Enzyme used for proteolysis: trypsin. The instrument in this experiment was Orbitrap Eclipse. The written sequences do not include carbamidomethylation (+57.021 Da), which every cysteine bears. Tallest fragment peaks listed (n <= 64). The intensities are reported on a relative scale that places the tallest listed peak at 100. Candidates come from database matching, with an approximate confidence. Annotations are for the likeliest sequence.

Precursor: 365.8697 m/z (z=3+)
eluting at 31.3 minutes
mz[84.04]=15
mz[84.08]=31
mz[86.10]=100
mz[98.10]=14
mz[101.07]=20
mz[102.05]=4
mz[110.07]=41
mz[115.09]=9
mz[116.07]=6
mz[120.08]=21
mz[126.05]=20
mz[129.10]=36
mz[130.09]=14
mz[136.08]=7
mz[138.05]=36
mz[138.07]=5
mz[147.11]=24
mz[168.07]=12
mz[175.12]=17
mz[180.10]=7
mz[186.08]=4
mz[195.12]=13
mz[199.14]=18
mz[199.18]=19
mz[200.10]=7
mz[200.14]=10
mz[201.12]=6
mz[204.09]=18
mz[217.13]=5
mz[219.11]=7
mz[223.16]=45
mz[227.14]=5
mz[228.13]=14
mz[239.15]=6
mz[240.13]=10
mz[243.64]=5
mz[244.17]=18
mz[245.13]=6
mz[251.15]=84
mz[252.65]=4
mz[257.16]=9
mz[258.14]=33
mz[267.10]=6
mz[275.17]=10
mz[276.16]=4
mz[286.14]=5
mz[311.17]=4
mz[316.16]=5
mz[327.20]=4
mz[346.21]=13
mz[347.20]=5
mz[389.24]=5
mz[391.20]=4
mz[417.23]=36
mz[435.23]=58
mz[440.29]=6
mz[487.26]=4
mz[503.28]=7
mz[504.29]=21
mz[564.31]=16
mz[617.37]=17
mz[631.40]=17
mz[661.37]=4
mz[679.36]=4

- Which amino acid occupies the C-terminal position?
  Lysine (K)

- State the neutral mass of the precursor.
  A neutral mass of 1094.587 Da follows from (m/z − 1.00728) × 3.

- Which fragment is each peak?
  147.11 → y_1+ +K
275.17 → y_2+ +Q
346.21 → y_3+ +A
564.31 → y_5+ +FA
661.37 → y_6+ +P
251.15 → b_2+ +HL
435.23 → b_4+ +PS
129.10 → y_1-H2O+
130.09 → y_1-NH3+
257.16 → y_2-H2O+
258.14 → y_2-NH3+
223.16 → a_2+
200.10 → int AQ
217.13 → int PF-CO
219.11 → int FA
245.13 → int PF
316.16 → int PFA
84.04 → imm Q-NH3
84.08 → imm K-NH3
86.10 → imm L/I
101.07 → imm Q
110.07 → imm H
120.08 → imm F

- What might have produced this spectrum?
  HLPSPFAAQK, 0.99

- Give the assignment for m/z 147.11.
  Assignment for m/z 147.11: y_1+, i.e. the last residue (K), charge 1+.

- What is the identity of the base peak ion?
  The signal at m/z 86.10 corresponds to imm L/I, namely the immonium ion of leucine or isoleucine.

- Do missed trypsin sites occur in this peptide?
  No missed sites.

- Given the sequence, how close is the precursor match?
  The error is 0.0 ppm, given a calculated m/z of 365.8697.